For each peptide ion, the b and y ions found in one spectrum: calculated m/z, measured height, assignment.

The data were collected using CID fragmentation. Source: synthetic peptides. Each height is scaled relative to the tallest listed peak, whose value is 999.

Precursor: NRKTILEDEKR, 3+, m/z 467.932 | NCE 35
175.119,327 y1
216.632,19 y3^2+
250.651,38 b4^2+
271.151,192 b2
274.145,154 y4^2+
303.214,807 y2
307.193,173 b5^2+
338.667,77 y5^2+
363.735,307 b6^2+
395.209,500 y6^2+
399.246,230 b3
428.256,307 b7^2+
432.257,692 y3
451.751,288 y7^2+
485.769,442 b8^2+
500.294,115 b4
547.283,807 y4
550.291,577 b9^2+
566.322,115 y9^2+
613.378,384 b5
614.338,692 b10^2+
644.373,38 y10^2+
676.326,999 y5
726.462,115 b6
789.410,346 y6
855.505,115 b7
902.494,19 y7
970.532,58 b8

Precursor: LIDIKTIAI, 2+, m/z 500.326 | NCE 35
203.139,50 y2
227.175,280 b2
342.202,90 b3
342.718,20 b6^2+
387.242,70 y7^2+
417.271,20 y4
434.779,220 b8^2+
443.784,60 y8^2+
455.286,110 b4
545.366,90 y5
583.381,10 b5
658.450,90 y6
684.429,20 b6
773.477,999 y7
797.513,100 b7
868.550,150 b8
886.561,20 y8

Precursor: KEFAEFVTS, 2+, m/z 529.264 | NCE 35
207.098,420 y2
306.166,50 y3
376.684,10 b6^2+
405.213,40 b3
426.219,100 b7^2+
453.234,330 y4
476.250,879 b4
582.277,60 y5
605.293,480 b5
653.314,30 y6
752.361,150 b6
800.383,20 y7
851.430,999 b7
952.477,260 b8

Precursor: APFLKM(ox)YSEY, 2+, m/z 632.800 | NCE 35
182.081,60 y1
311.124,80 y2
316.166,140 b3
398.156,80 y3
429.250,190 b4
434.225,30 b7^2+
475.220,30 y7^2+
477.741,60 b8^2+
542.263,999 b9^2+
548.755,320 y8^2+
557.345,100 b5
561.219,50 y4
597.281,629 y9^2+
704.380,60 b6
708.255,70 y5
836.349,440 y6
867.443,310 b7
949.434,270 y7
954.475,330 b8
1083.518,480 b9
1096.502,260 y8

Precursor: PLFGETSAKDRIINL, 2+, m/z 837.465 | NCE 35
358.213,40 b3
359.229,20 y3
415.234,20 b4
436.272,10 y7^2+
466.248,20 b9^2+
471.790,20 y8^2+
472.313,30 y4
515.306,20 y9^2+
544.277,90 b5
565.830,50 y10^2+
601.812,130 b11^2+
628.414,160 y5
630.351,50 y11^2+
645.324,80 b6
658.354,200 b12^2+
658.862,90 y12^2+
714.896,629 b13^2+
732.356,460 b7
743.441,270 y6
771.917,999 b14^2+
788.938,180 y14^2+
803.393,130 b8
871.536,150 y7
931.488,130 b9
942.573,140 y8
1029.605,190 y9
1046.515,120 b10
1130.653,190 y10
1202.616,60 b11
1259.695,40 y11
1315.700,60 b12
1316.717,140 y12
1428.785,50 b13
1463.785,50 y13

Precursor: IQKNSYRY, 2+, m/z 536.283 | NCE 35
182.081,50 y1
242.150,360 b2
242.648,30 b4^2+
338.182,60 y2
370.245,30 b3
415.711,559 y6^2+
445.746,400 b7^2+
479.741,260 y7^2+
484.288,150 b4
501.246,100 y3
571.320,40 b5
588.278,190 y4
702.321,769 y5
734.383,20 b6
830.416,999 y6
890.484,80 b7
958.474,20 y7

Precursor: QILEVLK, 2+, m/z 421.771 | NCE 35
147.113,91 y1
260.197,454 y2
301.200,182 y5^2+
359.265,999 y3
488.308,636 y4
601.392,545 y5

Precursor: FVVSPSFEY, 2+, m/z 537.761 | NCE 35
182.081,470 y1
247.144,130 b2
311.124,100 y2
346.213,130 b3
433.245,440 b4
458.192,40 y3
530.297,80 b5
545.224,10 y4
617.329,60 b6
642.277,500 y5
729.309,290 y6
764.398,270 b7
828.377,50 y7
893.440,999 b8

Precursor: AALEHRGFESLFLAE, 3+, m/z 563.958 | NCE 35
219.098,80 y2
332.182,20 y3
606.312,30 b11^2+
679.366,130 y6
736.388,529 b13^2+
771.907,999 b14^2+

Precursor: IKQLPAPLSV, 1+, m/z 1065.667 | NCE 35
415.255,460 y4
483.329,50 b4
486.292,20 y5
580.382,40 b5
583.345,999 y6
651.419,480 b6
696.429,370 y7
748.472,80 b7
824.488,80 y8
861.556,410 b8
948.588,539 b9
952.583,60 y9

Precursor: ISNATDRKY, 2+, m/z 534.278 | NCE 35
182.081,40 y1
201.123,80 b2
310.176,40 y2
315.166,60 b3
341.680,30 y5^2+
377.198,60 y6^2+
386.203,130 b4
434.220,579 y7^2+
443.741,250 b8^2+
466.277,679 y3
477.736,999 y8^2+
487.251,30 b5
581.304,190 y4
602.278,220 b6
682.352,599 y5
753.389,290 y6
758.379,90 b7
867.432,290 y7
886.474,60 b8
954.464,160 y8